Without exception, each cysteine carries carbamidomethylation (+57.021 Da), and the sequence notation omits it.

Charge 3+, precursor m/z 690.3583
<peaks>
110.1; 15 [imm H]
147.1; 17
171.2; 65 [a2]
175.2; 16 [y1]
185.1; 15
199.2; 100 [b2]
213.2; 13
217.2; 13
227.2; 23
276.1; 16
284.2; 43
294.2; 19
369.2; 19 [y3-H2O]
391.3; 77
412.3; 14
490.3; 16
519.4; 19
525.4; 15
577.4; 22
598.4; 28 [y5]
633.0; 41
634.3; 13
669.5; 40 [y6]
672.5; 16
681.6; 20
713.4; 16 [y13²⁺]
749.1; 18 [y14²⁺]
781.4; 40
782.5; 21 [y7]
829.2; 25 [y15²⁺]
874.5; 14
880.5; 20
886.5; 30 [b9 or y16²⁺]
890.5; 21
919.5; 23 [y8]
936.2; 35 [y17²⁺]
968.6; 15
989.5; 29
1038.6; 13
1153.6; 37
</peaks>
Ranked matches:
* VVVDCANGATYHIAPNVLR | very high, 99%
PTMs: only the fixed ones; Calculated monoisotopic mass: 2068.0524 Da; Mass error: +0.3 ppm; Matched intensity: 43%; Cleavages seen: 9 of 18; Residues whose order the peaks leave open: V3-D4, N7-Y11, P15-L18

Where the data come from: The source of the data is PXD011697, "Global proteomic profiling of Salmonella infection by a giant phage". The sample: organism: Salmonella enterica serovar Typhimurium; material: cells; medium: M9CA medium with glucose. Proteins were digested with trypsin. The instrument was Orbitrap Fusion Lumos. Low-resolution MS/MS; allow 0.5 m/z on fragment masses.